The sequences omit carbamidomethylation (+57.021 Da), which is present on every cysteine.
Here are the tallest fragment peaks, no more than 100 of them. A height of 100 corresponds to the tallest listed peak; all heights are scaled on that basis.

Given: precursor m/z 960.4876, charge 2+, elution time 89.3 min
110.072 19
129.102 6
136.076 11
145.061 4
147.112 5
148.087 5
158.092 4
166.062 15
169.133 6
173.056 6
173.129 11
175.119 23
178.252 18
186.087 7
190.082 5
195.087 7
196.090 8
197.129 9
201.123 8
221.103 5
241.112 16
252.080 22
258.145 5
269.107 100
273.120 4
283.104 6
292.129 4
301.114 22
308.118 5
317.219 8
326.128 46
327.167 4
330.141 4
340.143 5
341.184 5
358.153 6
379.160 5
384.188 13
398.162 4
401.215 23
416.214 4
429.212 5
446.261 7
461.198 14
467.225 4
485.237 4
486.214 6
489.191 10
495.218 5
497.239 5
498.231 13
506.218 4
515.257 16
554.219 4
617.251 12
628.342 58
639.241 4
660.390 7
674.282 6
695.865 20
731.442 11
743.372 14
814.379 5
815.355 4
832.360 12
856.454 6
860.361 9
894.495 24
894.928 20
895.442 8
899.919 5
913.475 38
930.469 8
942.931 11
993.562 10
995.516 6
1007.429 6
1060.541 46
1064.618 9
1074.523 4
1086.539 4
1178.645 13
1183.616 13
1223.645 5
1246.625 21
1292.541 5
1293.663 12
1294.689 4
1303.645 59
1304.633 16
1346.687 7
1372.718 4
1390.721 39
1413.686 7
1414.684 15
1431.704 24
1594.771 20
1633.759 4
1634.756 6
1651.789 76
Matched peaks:
| m/z | ion |
|---|---|
| 147.112 | y1 +K |
| 317.219 | y3 +GL |
| 446.261 | y4 +E |
| 660.390 | y6 +TI |
| 894.495 | y8 +YA |
| 993.562 | y9 +V |
| 1178.645 | y11 +NA |
| 1293.663 | y12 +N[+0.9840] |
| 1390.721 | y13 +P |
| 695.865 | y13++ |
| 201.123 | b2 +SL |
| 258.145 | b3 +G |
| 416.214 | b5 +SA |
| 129.102 | y1-H2O |
| 1372.718 | y13-H2O |
| 327.167 | b4-H2O |
| 173.129 | a2 |
| 136.076 | imm Y |
Best match: SLGSANPN[+0.9840]NAVYATIEGLK
Assignment confidence: 0.98
Modified residues: deamidation on N8; Elemental formula: C83H134N22O30; Precursor error: -1.5 ppm; Share of listed intensity explained: 15%; Stretches of unproven order: S1-L2, S4-A5, N9-A10, Y12-A13, T14-I15, G17-L18

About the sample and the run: The analysed material came from Moorella thermoacetica ATCC 39073. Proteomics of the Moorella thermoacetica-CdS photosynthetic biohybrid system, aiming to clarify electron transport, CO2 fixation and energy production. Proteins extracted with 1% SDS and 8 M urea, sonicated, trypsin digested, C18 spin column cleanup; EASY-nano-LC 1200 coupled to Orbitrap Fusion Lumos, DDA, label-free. Recorded for this sample: strain: ATCC 39073. Digestion enzyme: trypsin. MS instrument: Orbitrap Fusion Lumos | fragmentation: HCD.